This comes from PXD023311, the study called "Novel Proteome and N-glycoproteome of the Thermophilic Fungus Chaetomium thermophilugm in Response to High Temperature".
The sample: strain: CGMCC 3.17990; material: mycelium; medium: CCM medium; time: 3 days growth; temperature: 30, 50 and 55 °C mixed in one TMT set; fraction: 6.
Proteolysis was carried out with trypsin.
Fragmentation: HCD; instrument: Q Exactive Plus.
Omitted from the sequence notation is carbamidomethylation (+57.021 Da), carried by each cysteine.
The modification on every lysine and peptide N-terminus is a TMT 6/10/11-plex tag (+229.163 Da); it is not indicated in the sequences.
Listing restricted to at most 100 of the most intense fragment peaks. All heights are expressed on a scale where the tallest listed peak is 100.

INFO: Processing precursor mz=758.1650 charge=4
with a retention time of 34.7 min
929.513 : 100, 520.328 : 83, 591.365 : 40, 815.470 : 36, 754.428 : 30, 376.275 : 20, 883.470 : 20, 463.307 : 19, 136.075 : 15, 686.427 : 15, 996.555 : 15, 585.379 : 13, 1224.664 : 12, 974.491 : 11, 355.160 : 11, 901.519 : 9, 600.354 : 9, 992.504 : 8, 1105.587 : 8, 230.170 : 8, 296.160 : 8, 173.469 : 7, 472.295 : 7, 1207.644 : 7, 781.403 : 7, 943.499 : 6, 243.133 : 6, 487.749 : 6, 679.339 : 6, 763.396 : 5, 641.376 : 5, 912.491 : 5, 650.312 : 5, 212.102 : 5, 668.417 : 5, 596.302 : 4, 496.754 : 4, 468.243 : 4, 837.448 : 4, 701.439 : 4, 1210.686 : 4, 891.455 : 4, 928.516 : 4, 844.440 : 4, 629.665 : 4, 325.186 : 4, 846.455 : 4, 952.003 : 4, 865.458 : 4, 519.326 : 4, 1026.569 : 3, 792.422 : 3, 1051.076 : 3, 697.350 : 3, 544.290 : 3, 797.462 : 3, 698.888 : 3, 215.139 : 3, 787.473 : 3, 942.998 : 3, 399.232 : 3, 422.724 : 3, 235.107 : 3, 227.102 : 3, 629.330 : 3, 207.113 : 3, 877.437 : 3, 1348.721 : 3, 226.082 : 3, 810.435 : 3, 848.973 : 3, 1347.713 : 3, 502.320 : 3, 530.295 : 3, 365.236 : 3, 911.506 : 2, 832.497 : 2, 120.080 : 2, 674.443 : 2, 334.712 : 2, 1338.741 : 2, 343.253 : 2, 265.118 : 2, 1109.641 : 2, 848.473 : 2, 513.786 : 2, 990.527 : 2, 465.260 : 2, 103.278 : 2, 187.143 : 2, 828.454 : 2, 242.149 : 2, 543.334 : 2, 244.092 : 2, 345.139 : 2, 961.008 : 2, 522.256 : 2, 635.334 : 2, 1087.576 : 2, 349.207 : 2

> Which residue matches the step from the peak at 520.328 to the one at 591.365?
The interval measures 71.037 and matches alanine (A), residue mass 71.037.

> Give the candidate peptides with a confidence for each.
* LEITENPPTPEQLQTILEYAGSK - 0.99

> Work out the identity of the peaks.
136.075 (immonium Y); 187.143 (IT-28 internal); 207.113 (YA-28 internal); 212.102 (NP internal); 215.139 (IT internal); 226.082 (EN-18 internal); 227.102 (PE internal); 230.170 (cleaved tag); 235.107 (YA internal); 242.149 (QL internal); 243.133 (EI internal); 244.092 (EN internal); 296.160 (PPT internal); 343.253 (b1); 345.139 (TEN internal); 355.160 (PEQ internal); 376.275 (y1); 463.307 (y2); 468.243 (PEQL internal); 472.295 (b2); 502.320 (y3-18); 520.328 (y3); 522.256 (PPTPE internal); 585.379 (b3); 591.365 (y4); 596.302 (PEQLQ internal); 650.312 (PPTPEQ internal); 668.417 (b4-18); 686.427 (b4); 697.350 (PEQLQT internal); 754.428 (y5); 787.473 (a5); 797.462 (b5-18); 815.470 (b5); 846.455 (y13-17(2+)); 865.458 (y6-18); 883.470 (y6); 901.519 (a6); 911.506 (b6-18); 912.491 (b6-17); 929.513 (b6); 996.555 (y7); 1026.569 (b7); 1051.076 (y17(2+)); 1109.641 (y8); 1207.644 (b9-17); 1210.686 (y9); 1224.664 (b9); 1338.741 (y10)

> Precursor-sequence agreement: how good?
Calculation gives m/z 758.1666, hence an error of -2.2 ppm.

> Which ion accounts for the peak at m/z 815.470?
The identity of the m/z 815.470 peak is b5: the first 5 residues (LEITE), charge 1+.

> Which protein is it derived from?
Thioredoxin-like protein (CTHT_0014430, G0S1Q4, Chaetomium thermophilum), residues 52 to 74.